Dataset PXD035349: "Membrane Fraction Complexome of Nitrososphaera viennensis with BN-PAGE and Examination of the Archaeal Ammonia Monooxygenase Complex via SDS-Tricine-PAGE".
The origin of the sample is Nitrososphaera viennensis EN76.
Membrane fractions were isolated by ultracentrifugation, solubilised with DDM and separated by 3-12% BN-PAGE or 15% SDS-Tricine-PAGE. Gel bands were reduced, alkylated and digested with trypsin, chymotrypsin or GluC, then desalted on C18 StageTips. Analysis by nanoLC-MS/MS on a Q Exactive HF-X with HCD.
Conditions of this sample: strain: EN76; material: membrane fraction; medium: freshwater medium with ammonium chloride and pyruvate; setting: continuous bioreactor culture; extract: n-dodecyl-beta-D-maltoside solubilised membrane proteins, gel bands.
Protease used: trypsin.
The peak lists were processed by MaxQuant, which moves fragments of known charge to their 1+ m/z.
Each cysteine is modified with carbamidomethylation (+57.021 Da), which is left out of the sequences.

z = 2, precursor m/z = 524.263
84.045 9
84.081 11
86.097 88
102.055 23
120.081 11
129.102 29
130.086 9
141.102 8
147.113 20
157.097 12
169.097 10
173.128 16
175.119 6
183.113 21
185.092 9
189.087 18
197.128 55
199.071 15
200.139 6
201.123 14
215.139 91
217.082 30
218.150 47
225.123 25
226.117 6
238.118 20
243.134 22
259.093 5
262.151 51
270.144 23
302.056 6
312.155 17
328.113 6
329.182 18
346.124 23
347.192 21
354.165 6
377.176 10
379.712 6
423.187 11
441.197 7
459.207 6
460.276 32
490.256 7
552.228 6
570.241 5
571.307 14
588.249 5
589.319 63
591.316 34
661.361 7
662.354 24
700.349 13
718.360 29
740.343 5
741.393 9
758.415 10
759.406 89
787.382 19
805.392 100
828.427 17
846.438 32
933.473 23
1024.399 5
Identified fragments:
* 84.045 = imm(E-18)
* 84.081 = imm(K-17)
* 86.097 = imm(L/I)
* 102.055 = a1
* 129.102 = y1-18
* 130.086 = y1-17
* 147.113 = y1
* 189.087 = internal SE-28
* 199.071 = internal SE-18
* 200.139 = y2-18
* 201.123 = y2-17
* 215.139 = a2
* 217.082 = internal SE
* 218.150 = y2
* 225.123 = b2-18
* 243.134 = b2
* 259.093 = internal EE
* 312.155 = b3-18
* 328.113 = internal SEE-18
* 329.182 = y3-18
* 346.124 = internal SEE
* 347.192 = y3
* 441.197 = b4-18
* 459.207 = b4
* 460.276 = y4
* 570.241 = b5-18
* 571.307 = y5-18
* 588.249 = b5
* 589.319 = y5
* 700.349 = y6-18
* 718.360 = y6
* 787.382 = y7-18
* 805.392 = y7
Sequences that fit:
1. ELSEELEAK (prob. 0.99)
Modified residues: none | Formula: C44H74N10O19 | Calculated mass: 1046.5132 Da | Intensity explained: 60% | Bonds covered: 7 of 8 | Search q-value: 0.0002 | Observed mass: 1046.511 Da | Residues the ladder does not order: E1-L2